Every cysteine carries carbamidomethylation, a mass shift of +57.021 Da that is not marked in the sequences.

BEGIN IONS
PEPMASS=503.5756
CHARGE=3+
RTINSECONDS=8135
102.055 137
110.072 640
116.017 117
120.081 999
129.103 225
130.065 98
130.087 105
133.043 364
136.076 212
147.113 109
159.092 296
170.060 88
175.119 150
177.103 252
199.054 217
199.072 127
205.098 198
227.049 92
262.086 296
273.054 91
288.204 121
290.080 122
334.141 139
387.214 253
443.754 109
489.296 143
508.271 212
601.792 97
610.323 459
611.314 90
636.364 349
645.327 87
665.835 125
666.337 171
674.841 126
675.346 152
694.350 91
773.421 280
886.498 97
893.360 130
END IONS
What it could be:
#1 CEGFELHFWRK [99%]
Mods: only the fixed ones
Molecular formula: C70H97N19O17S
Precursor mass error: +1.3 ppm
Matched intensity: 78%
Bond coverage: 8 of 10
Protein match: Testin (TES, Q9UGI8)
Position in protein: 29-39
Organism: Homo sapiens
Observed mass: 1507.705 Da
Stretches of unproven order: G3-F4, W9-R10
Peak labels: E immonium = 102.055 | H immonium = 110.072 | F immonium = 120.081 | y1-H2O = 129.103 | y1-NH3 = 130.087 | a1 = 133.043 | y1 = 147.113 | W immonium = 159.092 | internal GF-CO = 177.103 | internal GF = 205.098 | a2 = 262.086 | b2 = 290.080 | internal EGF = 334.141 | y5^2 = 387.214 | y6^2 = 443.754 | y3 = 489.296 | y7^2 = 508.271 | y9^2 = 610.323 | y4 = 636.364 | y10-H2O^2 = 665.835 | y10-NH3^2 = 666.337 | y10^2 = 674.841 | y10^2 isotope = 675.346 | y5 = 773.421 | y6 = 886.498

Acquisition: Sample: Homo sapiens. Experimental condition: material: cells; extract: HLA class I bound peptides (immunoprecipitation); fraction: SCX fraction 3. The data were collected using HCD fragmentation.